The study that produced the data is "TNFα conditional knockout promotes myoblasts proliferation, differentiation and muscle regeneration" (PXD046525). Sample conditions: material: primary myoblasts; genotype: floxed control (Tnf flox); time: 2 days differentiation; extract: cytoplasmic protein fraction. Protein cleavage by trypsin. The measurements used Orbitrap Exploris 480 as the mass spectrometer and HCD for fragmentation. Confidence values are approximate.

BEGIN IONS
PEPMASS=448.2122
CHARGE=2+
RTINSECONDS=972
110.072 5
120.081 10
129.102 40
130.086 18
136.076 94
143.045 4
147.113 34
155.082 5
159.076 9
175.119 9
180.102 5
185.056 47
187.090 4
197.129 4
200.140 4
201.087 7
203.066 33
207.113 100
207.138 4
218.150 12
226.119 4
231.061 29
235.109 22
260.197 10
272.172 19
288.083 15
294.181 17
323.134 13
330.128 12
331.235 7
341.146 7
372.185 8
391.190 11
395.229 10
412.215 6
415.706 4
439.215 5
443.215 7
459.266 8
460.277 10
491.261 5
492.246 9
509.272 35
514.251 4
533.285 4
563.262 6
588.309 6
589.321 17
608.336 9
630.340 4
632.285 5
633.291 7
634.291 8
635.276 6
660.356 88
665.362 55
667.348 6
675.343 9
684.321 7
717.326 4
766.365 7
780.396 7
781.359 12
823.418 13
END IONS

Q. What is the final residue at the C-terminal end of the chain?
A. Lysine (K).

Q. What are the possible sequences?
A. DDGVNTFK
ID confidence: 99%

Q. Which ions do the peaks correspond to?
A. y6 665.362, y1-H2O 129.102, y4 509.272, y1 147.113, a2 203.066, b2 231.061, y1-NH3 130.086, y2 294.181, b3 288.083, y3 395.229, imm(F) 120.081, y5 608.336, y4-NH3 492.246, internal-GVNT 372.185, y7 780.396, y4-H2O 491.261

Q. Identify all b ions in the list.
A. b2 and b3.

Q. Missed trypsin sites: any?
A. There are none.